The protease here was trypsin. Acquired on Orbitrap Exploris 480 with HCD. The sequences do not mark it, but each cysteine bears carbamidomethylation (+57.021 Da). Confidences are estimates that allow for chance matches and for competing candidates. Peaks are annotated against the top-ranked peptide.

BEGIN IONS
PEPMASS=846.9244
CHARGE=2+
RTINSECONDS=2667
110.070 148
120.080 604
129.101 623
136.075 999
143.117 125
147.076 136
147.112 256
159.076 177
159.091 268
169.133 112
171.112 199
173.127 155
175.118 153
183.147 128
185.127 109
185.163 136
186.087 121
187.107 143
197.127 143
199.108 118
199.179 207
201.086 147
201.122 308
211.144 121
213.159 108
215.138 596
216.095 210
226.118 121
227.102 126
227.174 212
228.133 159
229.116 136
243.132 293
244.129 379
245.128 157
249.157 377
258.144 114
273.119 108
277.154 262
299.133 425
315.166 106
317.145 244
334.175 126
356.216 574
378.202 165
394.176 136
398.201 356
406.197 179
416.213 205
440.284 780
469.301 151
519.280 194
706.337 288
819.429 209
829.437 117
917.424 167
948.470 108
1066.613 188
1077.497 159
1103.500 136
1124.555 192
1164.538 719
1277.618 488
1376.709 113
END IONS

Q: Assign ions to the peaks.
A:
y1-H2O 129.101
y1 147.112
b2 159.076
b3 216.095
y2-H2O 258.144
b4-H2O 299.133
int GGTV 315.166
b4 317.145
b5-H2O 398.201
b5 416.213
y6 706.337
y7 819.429
y8 948.470
y9 1077.497
y10 1164.538
y11 1277.618
y12 1376.709

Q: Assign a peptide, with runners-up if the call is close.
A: TGGTVISEEIGMELEK, probability 0.99

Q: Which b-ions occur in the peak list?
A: b2, b3, b4 and b5.

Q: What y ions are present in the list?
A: y1, y6, y7, y8, y9, y10, y11 and y12.

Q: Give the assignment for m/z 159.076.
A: The m/z 159.076 peak is b2, meaning the first 2 residues (TG), charge 1+.